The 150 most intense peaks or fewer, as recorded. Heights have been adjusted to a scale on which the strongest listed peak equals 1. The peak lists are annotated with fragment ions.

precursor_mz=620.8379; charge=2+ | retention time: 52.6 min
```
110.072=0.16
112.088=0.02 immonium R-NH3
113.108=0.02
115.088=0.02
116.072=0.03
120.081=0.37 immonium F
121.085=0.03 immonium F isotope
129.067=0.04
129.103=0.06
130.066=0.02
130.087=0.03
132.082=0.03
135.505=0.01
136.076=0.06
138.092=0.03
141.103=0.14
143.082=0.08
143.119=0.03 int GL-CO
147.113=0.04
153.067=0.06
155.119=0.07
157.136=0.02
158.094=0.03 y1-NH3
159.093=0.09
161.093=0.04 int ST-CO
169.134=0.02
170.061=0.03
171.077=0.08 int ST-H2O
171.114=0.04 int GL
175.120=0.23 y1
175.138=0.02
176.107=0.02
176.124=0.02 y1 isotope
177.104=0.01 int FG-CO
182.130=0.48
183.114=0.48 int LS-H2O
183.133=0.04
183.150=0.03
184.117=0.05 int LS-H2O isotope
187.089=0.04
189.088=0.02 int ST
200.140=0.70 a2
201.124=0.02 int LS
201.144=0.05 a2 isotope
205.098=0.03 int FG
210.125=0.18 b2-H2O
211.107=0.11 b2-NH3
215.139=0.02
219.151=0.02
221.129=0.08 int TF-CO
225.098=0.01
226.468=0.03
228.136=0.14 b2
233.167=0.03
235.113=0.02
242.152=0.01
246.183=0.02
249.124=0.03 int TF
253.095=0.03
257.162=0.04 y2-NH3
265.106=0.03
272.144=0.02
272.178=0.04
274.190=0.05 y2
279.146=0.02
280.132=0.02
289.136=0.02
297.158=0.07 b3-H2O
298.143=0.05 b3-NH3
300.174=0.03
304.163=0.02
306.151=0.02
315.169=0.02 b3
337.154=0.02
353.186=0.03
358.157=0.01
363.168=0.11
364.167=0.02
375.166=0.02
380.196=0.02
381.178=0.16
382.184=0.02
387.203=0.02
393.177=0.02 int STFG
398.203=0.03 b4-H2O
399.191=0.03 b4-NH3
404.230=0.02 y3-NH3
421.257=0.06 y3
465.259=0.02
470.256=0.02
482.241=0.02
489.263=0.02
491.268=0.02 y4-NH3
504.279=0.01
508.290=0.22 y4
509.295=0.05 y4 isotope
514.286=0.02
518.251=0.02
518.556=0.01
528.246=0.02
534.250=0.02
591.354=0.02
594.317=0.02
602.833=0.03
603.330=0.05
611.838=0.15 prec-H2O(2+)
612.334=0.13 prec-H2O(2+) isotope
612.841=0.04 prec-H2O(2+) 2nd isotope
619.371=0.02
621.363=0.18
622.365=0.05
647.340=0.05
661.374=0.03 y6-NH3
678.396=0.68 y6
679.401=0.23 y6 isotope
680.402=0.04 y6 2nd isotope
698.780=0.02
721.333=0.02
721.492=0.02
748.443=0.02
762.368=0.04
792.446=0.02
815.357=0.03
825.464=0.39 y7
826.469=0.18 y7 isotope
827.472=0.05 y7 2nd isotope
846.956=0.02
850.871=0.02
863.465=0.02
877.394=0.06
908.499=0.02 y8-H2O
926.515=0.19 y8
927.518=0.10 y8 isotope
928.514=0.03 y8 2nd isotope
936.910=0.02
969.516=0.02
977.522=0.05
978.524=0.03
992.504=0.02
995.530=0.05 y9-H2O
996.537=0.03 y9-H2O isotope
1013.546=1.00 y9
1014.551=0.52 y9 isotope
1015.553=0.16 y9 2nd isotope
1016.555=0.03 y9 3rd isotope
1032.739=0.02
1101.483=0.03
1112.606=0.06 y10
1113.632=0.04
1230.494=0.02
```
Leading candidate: QVSTFGLSFVR, probability 99%
Formula: C57H89N15O16 | Calculated mass: 1239.6612 Da | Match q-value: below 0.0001 | Measured neutral mass: 1239.661 Da

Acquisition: Peptides were produced with trypsin as the protease. Fragment ions were generated by HCD.